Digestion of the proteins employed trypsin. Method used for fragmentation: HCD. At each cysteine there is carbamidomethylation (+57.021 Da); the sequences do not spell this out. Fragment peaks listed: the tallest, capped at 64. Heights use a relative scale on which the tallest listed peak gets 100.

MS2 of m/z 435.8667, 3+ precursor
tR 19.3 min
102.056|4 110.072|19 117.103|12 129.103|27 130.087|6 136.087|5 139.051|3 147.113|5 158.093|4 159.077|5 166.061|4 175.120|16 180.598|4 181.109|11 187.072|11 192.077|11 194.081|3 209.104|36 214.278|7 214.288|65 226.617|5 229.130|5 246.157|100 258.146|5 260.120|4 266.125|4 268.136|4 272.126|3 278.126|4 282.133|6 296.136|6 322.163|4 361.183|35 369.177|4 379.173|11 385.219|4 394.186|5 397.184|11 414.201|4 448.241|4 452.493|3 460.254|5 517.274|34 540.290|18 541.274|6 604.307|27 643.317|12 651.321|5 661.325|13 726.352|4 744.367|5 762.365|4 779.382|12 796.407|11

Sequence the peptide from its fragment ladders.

Since the precursor at m/z 435.8667 has charge 3+, its neutral mass is 1304.578 Da.

y ions: C-terminus first, starting mass water plus a proton (19.018):
y1 175.120: +156.102 = R
y2 246.157: +71.037 = A
y3 361.183: +115.026 = D
y4 460.254: +99.071 = V
y5 517.274: +57.020 = G
y6 604.307: +87.033 = S
y7 661.325: +57.018 = G
The gap from the last y ion to the whole peptide (MH+) is 644.26, which corresponds to residues not identified by this step

From a start of one proton (1.007), the b ions read from the N-terminal end:
b2 209.104: +208.097 = maybe A + H; order not shown
b3 296.136: +87.032 = S
b4 397.184: +101.048 = T

Across the two ladders, b 397.184 to the complement of y 661.325: 248.08 = maybe M(+15.99) + T; order not shown

Result: [gap 208.097]ST[gap 248.08]GSGVDAR, incomplete where a mass is shown.

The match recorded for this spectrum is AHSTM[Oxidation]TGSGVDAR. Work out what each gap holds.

AH accounts for the 208.097 gap (calc. 208.096).
M[Oxidation]T accounts for the 248.08 gap (calc. 248.083).
The peptide's calculated mass is 1304.578 Da.

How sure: 99%
Assignments: {"H immonium": 110.072, "y1-17": 158.093, "int. TG": 159.077, "y1": 175.120, "a2": 181.109, "int. DA": 187.072, "b2": 209.104, "y2-17": 229.130, "y2": 246.157, "int. GVD": 272.126, "b3-18": 278.126, "b3": 296.136, "y7-18^2": 322.163, "y3": 361.183, "b4-18": 379.173, "b4": 397.184, "y4": 460.254, "y5": 517.274, "y6": 604.307, "y7-18": 643.317, "y7": 661.325, "y8-18": 744.367}